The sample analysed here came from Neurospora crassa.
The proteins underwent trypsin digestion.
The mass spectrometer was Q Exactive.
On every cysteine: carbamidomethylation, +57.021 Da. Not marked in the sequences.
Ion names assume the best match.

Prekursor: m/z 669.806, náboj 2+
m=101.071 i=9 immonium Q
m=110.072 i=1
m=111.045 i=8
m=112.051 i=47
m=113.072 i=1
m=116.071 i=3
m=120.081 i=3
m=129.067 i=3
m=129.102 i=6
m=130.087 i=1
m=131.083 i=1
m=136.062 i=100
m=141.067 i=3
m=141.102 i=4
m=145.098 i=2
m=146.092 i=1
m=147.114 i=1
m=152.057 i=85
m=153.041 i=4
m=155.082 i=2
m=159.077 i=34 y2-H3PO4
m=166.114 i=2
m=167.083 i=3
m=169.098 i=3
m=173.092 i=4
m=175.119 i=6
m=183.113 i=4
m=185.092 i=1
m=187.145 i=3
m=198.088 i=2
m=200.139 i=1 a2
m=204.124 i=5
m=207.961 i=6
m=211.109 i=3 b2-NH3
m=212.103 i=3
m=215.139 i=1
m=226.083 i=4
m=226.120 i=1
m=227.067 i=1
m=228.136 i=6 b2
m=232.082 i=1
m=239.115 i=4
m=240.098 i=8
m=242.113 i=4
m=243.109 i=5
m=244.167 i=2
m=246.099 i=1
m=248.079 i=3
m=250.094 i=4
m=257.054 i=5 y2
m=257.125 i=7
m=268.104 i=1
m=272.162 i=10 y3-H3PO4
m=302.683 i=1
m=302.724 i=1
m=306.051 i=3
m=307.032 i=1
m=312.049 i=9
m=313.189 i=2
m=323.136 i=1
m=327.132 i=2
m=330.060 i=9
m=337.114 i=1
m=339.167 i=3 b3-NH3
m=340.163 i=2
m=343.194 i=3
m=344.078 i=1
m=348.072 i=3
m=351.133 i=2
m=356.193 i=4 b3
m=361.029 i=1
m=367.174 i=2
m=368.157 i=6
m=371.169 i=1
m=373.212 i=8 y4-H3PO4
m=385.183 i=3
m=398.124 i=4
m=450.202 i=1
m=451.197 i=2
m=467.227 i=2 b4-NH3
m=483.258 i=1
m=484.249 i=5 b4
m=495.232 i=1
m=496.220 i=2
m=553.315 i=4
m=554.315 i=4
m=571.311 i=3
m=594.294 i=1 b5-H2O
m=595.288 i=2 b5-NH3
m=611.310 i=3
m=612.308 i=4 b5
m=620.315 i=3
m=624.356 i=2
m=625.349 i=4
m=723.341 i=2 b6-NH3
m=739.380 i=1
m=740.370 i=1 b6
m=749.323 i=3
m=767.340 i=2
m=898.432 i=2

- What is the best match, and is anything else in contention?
  LNQQQQQTIS[Phospho]A, high